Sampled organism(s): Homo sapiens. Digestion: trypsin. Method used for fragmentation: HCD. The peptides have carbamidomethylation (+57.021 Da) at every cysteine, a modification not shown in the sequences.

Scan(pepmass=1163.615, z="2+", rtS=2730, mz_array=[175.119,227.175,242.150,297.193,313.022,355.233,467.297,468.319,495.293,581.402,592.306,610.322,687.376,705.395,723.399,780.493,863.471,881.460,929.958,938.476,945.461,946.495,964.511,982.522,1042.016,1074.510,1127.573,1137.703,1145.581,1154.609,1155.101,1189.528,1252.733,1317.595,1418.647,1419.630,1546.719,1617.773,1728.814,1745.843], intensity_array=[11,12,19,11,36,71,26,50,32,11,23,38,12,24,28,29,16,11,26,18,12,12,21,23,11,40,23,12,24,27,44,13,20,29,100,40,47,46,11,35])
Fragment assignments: y1 (175.119), y6 (687.376), y8 (945.461), y9 (1074.510), y10 (1189.528), y11 (1317.595), y12 (1418.647), y13 (1546.719), y14 (1617.773), y15 (1745.843), y16++ (929.958), b2 (227.175), b3 (355.233), b4 (468.319), b5 (581.402), b7 (780.493), b10 (1137.703), b11 (1252.733), y15-NH3 (1728.814), y18-NH3++ (1042.016), precursor-H2O++ (1154.609), precursor-NH3++ (1155.101), int(LQ) (242.150)
Suggested sequence: LLQLLQAKTQDEEEQAEALR
Estimated confidence: 0.99
Next best: nothing close
Mods: none; Chemical formula: C99H168N28O36; Intensity explained: 63%; From protein: DNA repair protein RAD51 homolog 4 (RAD51D, O75771); Location: 146-165; Taxon: Homo sapiens; Precursor neutral mass: 2325.215 Da; Order not shown by the fragments: Q15-L19